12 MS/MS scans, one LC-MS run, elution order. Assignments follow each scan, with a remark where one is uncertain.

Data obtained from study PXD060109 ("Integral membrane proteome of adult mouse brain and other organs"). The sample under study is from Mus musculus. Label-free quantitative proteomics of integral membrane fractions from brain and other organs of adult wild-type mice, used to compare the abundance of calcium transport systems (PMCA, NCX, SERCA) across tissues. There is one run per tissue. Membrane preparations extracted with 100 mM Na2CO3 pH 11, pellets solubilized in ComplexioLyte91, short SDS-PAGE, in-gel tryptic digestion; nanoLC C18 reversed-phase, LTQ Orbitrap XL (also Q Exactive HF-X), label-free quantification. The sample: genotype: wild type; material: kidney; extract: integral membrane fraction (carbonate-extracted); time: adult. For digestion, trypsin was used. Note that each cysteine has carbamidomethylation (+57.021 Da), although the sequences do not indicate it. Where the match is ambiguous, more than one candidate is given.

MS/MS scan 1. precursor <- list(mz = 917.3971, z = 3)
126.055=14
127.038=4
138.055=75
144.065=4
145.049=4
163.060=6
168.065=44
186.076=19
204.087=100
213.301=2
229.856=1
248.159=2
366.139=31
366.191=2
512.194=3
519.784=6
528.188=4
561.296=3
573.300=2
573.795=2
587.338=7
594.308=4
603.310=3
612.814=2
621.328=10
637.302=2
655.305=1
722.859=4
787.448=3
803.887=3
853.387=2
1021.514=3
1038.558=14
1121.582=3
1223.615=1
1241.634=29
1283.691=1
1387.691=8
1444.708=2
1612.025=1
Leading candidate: NHSIPLETK with an N-glycan of about 1712 Da, composition not settled
Estimated probability: 0.90
Peaks accounted for:
- 248.16: y2
- 587.34: y5
- 787.45: y7
- 138.06: HexNAc fragment
- 144.07: HexNAc fragment
- 168.07: HexNAc-2H2O
- 186.08: HexNAc-H2O
- 204.09: HexNAc
- 366.14: HexHexNAc
- 512.19: HexHexNAcFuc
- 519.78: Y0^2
- 528.19: Hex2HexNAc
- 621.33: Y1^2
- 722.86: Y2^2
- 803.89: Y3^2
- 1038.56: Y0
- 1241.63: Y1
- 1387.69: Y1+Fuc
- 1444.71: Y2

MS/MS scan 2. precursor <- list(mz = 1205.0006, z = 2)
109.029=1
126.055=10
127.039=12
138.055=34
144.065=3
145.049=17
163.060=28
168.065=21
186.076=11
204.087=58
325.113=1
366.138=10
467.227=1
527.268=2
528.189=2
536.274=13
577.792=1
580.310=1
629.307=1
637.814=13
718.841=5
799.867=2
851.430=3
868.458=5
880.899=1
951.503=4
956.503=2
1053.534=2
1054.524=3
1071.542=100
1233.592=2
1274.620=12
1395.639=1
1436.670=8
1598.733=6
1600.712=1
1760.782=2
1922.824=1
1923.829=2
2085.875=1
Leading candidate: DLTHLN[Glycan:HexNAc2Hex7]R
Estimated probability: 0.90
Peaks accounted for:
- 467.23: b4
- 580.31: b5
- 138.06: HexNAc fragment
- 144.07: HexNAc fragment
- 168.07: HexNAc-2H2O
- 186.08: HexNAc-H2O
- 204.09: HexNAc
- 366.14: HexHexNAc
- 528.19: Hex2HexNAc
- 536.27: Y1^2
- 637.81: Y2^2
- 718.84: Y3^2
- 799.87: Y4^2
- 868.46: Y0
- 880.90: Y5^2
- 1071.54: Y1
- 1274.62: Y2
- 1436.67: Y3
- 1598.73: Y4
- 1760.78: Y5

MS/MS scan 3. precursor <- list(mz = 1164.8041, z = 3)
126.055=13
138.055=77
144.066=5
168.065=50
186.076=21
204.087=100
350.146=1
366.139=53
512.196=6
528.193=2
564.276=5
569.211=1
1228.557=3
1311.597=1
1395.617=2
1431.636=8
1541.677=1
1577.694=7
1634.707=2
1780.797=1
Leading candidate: unknown

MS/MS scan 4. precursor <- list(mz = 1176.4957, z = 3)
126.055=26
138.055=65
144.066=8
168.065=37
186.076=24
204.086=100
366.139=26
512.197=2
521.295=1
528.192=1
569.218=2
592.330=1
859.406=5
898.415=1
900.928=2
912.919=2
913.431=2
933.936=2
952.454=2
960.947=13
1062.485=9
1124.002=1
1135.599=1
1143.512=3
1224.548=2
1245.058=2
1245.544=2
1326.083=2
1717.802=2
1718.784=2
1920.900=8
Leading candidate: unassigned

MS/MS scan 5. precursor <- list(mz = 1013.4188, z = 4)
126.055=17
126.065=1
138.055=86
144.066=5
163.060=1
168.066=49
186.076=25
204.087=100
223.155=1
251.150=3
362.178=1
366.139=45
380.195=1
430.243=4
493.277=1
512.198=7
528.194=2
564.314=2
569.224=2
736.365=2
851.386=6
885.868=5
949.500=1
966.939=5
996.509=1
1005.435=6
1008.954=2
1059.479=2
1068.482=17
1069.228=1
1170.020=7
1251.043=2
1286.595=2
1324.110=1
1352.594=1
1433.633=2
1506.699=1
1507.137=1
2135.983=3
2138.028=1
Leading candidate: HLELAGDDPYSNVNCTK plus an N-glycan near 2118 Da; its composition is open
Estimated probability: 0.90
Peaks accounted for:
- 251.15: b2
- 380.20: b3
- 493.28: b4
- 564.31: b5
- 736.37: b7
- 851.39: b8
- 362.18: b3-H2O
- 223.16: a2
- 138.06: HexNAc fragment
- 144.07: HexNAc fragment
- 168.07: HexNAc-2H2O
- 186.08: HexNAc-H2O
- 204.09: HexNAc
- 366.14: HexHexNAc
- 512.20: HexHexNAcFuc
- 528.19: Hex2HexNAc
- 966.94: Y0^2
- 1068.48: Y1^2
- 1170.02: Y2^2
- 1251.04: Y3^2

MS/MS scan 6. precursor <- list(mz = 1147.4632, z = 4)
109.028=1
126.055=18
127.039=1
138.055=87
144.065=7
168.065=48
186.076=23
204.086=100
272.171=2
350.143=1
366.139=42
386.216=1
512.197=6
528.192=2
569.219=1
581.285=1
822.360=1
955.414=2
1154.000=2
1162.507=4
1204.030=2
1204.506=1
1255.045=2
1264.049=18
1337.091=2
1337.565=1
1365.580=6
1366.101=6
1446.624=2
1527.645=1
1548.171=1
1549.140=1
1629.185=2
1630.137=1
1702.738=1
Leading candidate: MLAQHCVDANNTFCFENPR plus an N-glycan near 2263 Da; its composition is open
Estimated probability: 0.90
Peaks accounted for:
- 272.17: y2
- 386.22: y3
- 822.36: y6
- 581.29: b5
- 955.41: b8
- 1337.57: b12-H2O
- 138.06: HexNAc fragment
- 144.07: HexNAc fragment
- 168.07: HexNAc-2H2O
- 186.08: HexNAc-H2O
- 204.09: HexNAc
- 366.14: HexHexNAc
- 512.20: HexHexNAcFuc
- 528.19: Hex2HexNAc
- 1162.51: Y0^2
- 1264.05: Y1^2
- 1337.09: Y1+Fuc^2
- 1365.58: Y2^2
- 1446.62: Y3^2
- 1527.65: Y4^2

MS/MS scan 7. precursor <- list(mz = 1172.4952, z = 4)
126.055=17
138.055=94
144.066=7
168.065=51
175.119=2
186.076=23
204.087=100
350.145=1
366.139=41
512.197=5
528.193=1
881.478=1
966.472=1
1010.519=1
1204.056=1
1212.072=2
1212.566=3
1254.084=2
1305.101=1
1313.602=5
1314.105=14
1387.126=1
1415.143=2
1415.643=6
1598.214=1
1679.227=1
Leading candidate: unassigned

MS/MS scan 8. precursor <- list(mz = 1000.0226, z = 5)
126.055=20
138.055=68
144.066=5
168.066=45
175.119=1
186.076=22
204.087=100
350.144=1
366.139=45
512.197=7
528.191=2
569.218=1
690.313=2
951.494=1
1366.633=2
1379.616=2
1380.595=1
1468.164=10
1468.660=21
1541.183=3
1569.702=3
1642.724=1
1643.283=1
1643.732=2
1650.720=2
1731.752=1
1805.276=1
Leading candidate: none found

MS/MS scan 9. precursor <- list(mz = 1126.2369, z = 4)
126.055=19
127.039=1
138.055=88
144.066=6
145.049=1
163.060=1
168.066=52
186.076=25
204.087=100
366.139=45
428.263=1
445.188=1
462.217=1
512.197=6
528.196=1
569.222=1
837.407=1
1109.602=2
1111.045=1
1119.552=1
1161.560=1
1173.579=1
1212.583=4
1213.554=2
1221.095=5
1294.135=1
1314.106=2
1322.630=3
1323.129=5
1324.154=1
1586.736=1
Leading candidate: none found

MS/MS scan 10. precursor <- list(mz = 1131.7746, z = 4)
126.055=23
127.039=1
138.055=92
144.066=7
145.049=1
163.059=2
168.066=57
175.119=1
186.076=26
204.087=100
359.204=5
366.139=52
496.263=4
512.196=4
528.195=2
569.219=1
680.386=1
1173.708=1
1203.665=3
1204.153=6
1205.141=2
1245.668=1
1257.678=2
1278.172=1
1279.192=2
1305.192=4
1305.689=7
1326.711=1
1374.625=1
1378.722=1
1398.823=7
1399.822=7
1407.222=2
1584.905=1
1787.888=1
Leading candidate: unassigned

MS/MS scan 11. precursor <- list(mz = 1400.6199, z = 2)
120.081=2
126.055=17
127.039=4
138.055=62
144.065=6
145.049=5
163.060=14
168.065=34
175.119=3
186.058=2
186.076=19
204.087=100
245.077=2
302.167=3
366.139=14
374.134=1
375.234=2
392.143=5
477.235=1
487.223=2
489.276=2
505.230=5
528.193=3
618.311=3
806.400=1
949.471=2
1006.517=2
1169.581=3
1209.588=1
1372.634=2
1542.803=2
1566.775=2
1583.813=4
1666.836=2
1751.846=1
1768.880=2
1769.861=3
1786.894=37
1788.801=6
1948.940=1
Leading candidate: EDFLIYSLN[Glycan:HexNAc2Hex5]NSLR
Estimated probability: 0.90
Peaks accounted for:
- 175.12: y1
- 375.23: y3
- 489.28: y4
- 245.08: b2
- 392.14: b3
- 505.23: b4
- 618.31: b5
- 1209.59: b10
- 949.47: y8-NH3
- 374.13: b3-H2O
- 487.22: b4-H2O
- 477.24: a4
- 138.06: HexNAc fragment
- 144.07: HexNAc fragment
- 168.07: HexNAc-2H2O
- 186.08: HexNAc-H2O
- 204.09: HexNAc
- 366.14: HexHexNAc
- 528.19: Hex2HexNAc
- 1583.81: Y0
- 1786.89: Y1
- 120.08: F immonium

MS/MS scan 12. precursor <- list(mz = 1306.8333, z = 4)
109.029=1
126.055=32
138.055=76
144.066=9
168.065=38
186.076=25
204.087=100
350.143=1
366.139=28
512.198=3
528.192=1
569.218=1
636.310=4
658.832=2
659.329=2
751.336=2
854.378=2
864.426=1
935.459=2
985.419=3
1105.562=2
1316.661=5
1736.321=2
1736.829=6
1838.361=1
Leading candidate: no confident match